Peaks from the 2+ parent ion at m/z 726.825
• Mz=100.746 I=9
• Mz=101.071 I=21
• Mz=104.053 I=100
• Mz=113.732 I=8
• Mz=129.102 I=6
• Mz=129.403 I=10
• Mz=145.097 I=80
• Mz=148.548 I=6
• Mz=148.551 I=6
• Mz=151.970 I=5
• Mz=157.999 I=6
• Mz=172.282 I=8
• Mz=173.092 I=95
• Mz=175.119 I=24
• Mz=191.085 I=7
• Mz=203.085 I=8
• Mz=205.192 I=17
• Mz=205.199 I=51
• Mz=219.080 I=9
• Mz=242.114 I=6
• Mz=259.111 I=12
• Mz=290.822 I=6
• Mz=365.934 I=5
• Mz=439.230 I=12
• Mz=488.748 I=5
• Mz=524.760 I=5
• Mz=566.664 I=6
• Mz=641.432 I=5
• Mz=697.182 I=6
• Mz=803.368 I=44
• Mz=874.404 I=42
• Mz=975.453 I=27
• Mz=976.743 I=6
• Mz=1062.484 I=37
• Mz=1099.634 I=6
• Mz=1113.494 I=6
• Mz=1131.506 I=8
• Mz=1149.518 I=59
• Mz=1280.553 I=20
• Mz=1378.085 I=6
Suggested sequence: TAMSSTASNYYTR
Probability correct: 0.99
Modified residues: none
Elemental formula: C60H93N17O23S
Monoisotopic mass: 1451.6351 Da
Matched intensity: 71%
Cleavages seen: 8 of 12
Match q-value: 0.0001
Assignments: 104.053: imm. M, 145.097: a2, 173.092: b2, 175.119: y1, 191.085: internal MS-CO, 203.085: internal AM, 219.080: internal MS, 439.230: y3, 803.368: y6, 874.404: y7, 975.453: y8, 1062.484: y9, 1131.506: y10-H2O, 1149.518: y10, 1280.553: y11

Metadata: Enzyme used for proteolysis: trypsin. Tandem mass spectra were obtained on Q Exactive.